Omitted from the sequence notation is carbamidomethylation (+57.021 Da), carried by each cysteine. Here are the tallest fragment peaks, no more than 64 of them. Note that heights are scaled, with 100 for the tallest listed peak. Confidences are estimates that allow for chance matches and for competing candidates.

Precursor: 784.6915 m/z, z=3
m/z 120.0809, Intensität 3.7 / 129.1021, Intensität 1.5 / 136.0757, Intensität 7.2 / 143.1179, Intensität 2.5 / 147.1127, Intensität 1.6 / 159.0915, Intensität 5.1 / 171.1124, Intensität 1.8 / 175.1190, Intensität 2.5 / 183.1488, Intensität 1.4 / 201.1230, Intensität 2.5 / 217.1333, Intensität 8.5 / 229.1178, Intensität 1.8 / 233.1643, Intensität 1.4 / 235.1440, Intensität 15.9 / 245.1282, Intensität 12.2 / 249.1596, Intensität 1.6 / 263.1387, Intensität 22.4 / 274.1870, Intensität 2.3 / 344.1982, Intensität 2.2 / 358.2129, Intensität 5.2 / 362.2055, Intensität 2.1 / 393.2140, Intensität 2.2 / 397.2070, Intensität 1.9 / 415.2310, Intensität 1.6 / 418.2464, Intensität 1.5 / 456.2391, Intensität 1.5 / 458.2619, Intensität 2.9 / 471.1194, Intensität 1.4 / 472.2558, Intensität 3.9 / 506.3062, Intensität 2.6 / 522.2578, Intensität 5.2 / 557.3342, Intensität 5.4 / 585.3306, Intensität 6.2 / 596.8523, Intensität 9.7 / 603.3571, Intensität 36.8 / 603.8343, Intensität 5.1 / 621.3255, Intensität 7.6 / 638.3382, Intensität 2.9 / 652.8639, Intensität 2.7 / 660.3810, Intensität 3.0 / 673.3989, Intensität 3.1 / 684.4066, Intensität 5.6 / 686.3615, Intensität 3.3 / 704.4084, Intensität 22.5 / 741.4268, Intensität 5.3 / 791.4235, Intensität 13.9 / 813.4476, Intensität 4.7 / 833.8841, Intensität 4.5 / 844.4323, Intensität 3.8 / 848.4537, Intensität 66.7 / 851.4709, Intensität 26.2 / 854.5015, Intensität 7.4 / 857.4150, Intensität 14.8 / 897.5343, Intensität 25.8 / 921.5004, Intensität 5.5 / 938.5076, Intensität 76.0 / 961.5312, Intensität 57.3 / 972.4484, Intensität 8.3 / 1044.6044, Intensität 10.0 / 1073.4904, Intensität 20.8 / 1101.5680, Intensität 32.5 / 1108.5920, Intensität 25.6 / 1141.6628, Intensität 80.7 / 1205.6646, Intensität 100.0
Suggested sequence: AVNSSDGM(+15.99)TADWYSFTPAFLR - high, 90%
Modifications: oxidation on M8
Chemical formula: C105H150N26O34S
Monoisotopic mass: 2351.0528 Da
Intensity explained: 27%
From protein: GMP synthase [glutamine-hydrolyzing] (PPAR00522_LOCUS17703, A0A7S0YS74)
Precursor neutral mass: 2351.053 Da
Residues the ladder does not order: A1-V2, N3-W12, A18-L20
Fragment assignments: 120.0809 Imm-F; 136.0757 Imm-Y; 143.1179 a2+; 159.0915 Imm-W; 171.1124 b2+; 175.1190 y1+; 344.1982 y6-NH3++; 418.2464 y3-NH3+; 506.3062 y4+; 603.3571 y5+; 704.4084 y6+; 851.4709 y7+; 938.5076 y8+; 1101.5680 y9+

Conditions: In terms of species, the sample is from Polytomella sp. SAG 198.80. Sample details: strain: SAG 198.80; material: cells; medium: HAP medium with acetate (1 gC/L); time: exponential growth phase. The peptides come from proteins digested with trypsin. Instrument | Q Exactive HF.